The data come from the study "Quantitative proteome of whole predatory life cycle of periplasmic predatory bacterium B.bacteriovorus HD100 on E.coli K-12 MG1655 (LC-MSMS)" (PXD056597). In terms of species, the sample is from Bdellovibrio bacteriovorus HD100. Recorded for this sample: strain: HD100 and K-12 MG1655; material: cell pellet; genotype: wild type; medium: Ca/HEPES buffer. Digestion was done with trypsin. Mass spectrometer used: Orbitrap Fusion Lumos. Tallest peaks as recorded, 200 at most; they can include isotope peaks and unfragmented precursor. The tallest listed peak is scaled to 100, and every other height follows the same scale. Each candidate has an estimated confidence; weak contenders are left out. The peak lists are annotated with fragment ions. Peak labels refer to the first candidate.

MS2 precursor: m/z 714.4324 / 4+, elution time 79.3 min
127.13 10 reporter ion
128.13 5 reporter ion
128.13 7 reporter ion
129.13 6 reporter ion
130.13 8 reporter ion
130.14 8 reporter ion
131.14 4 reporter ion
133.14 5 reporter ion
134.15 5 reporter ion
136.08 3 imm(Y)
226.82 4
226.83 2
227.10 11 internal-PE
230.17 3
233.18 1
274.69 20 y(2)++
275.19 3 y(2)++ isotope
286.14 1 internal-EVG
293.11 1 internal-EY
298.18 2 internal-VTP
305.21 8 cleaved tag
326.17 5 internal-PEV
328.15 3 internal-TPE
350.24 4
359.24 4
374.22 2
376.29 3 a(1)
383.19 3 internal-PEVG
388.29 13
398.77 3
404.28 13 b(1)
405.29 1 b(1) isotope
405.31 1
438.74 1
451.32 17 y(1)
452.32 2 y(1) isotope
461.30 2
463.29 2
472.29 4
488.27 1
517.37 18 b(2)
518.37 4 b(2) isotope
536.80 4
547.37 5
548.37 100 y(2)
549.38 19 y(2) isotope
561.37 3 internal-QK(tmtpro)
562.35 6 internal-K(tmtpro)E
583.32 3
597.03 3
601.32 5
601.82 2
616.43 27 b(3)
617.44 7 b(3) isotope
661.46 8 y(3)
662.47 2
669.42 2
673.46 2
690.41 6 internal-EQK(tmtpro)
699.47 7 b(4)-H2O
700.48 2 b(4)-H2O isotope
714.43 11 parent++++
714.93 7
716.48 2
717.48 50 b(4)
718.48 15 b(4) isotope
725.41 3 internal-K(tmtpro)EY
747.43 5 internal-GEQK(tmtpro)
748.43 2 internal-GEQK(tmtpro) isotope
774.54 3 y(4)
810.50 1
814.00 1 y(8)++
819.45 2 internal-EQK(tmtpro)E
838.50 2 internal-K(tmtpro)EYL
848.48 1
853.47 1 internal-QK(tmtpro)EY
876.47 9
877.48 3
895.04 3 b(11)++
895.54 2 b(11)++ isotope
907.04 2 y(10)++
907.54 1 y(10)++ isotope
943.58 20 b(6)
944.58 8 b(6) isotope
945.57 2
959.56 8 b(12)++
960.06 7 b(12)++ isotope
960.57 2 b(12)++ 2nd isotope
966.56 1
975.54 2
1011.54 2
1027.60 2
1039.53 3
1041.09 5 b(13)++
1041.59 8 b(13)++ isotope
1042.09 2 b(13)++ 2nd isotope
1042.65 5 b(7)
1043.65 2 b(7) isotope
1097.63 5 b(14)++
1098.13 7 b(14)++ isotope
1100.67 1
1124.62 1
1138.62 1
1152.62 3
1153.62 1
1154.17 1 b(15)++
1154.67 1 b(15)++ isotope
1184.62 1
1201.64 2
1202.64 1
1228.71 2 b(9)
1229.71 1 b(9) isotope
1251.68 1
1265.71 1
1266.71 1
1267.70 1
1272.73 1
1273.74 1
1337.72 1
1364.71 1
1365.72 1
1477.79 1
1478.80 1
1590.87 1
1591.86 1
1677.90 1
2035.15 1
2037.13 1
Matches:
* (tmtpro)-VIVTPEVGEQK(tmtpro)EYLIPK(tmtpro) [99%]
Modified residues: a TMTpro tag on the N-terminus, a TMTpro tag on K11 and a TMTpro tag on K17; Molecular formula: C114[13C]21H223N23[15N]6O36; Precursor error: -1.1 ppm; Bond coverage: 13 of 16; Source protein: DNA-directed RNA polymerase subunit beta' (rpoC, Q6MJ10); Residues: 1156-1172; Residues whose order the peaks leave open: P5-E6, G8-E9, Q10-K11